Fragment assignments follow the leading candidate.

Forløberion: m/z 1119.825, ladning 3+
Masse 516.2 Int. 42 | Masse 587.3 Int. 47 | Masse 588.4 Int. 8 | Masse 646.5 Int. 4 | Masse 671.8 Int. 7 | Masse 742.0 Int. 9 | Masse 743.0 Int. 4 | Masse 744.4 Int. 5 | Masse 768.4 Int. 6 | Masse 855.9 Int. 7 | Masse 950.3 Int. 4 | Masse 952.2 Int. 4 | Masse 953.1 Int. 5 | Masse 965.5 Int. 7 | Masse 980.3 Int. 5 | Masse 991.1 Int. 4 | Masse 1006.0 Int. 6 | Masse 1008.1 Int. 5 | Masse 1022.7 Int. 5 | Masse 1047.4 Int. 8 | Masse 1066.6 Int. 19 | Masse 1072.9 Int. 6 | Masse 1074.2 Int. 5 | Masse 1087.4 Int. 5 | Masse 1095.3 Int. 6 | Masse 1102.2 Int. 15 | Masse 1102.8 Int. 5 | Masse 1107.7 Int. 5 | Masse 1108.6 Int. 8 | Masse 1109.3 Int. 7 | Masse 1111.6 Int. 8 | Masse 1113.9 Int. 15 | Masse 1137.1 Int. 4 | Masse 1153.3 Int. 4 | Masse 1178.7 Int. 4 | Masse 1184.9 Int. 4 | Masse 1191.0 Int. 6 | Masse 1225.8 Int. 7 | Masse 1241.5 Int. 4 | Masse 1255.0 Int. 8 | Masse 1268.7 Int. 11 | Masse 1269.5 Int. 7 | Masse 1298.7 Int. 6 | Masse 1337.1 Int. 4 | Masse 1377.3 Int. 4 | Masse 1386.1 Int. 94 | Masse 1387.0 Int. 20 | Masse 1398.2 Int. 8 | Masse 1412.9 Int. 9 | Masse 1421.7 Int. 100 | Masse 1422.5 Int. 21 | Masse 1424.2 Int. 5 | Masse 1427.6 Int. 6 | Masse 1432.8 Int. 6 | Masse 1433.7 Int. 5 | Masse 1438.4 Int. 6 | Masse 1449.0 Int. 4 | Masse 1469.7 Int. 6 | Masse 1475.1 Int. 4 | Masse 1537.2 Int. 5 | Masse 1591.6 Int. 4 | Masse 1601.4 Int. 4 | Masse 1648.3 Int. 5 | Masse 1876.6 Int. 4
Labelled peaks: 516.2 = y4; 587.3 = y5 +A; 742.0 = y13++; 855.9 = y15++ +DI; 1438.4 = y25++; 1537.2 = y27++ +VV; 1153.3 = b21++; 1255.0 = b23++ +GM[Oxidation]; 1386.1 = b25++ +YV; 1421.7 = b26++ +A; 1102.2 = y19-H2O++; 1268.7 = y22-H2O++; 1377.3 = b25-H2O++; 1412.9 = b26-H2O++; 1113.9 = parent-H2O+++; 588.4 = y5 isotope
Sequences that fit:
#1 VNAVVSSM[Oxidation]DAFYEAFDIQEGDGM[Oxidation]YVAPEDR (prob. 90%)
Chemical formula: C145H213N35O53S2
Calculated mass: 3356.4489 Da
Cleavages seen: 8 of 29
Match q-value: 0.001
Protein: Putative endopeptidase (SAMN02745229_03745, A0A1M6EM26)
Protein positions: 651-680
Residues the ladder does not order: V1-A3, S6-F15, D16-I17, Q18-D21, G22-M23, Y24-V25, P27-R30

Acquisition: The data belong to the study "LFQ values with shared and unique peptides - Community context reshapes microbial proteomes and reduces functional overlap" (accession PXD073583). Cell pellets sonicated, proteins separated by SDS-PAGE with in-gel digestion, or S-Trap plus basic pH reversed-phase fractionation for pairwise pellets; supernatants enriched with StrataClean beads then gel. C18 nanoLC, CID data-dependent MS/MS on LTQ Orbitrap, Velos Pro or Elite. Experimental condition: medium: YCFA medium. The digest was prepared with trypsin. Fragmentation technique: CID. Expect fragment mass errors of up to 0.5 m/z.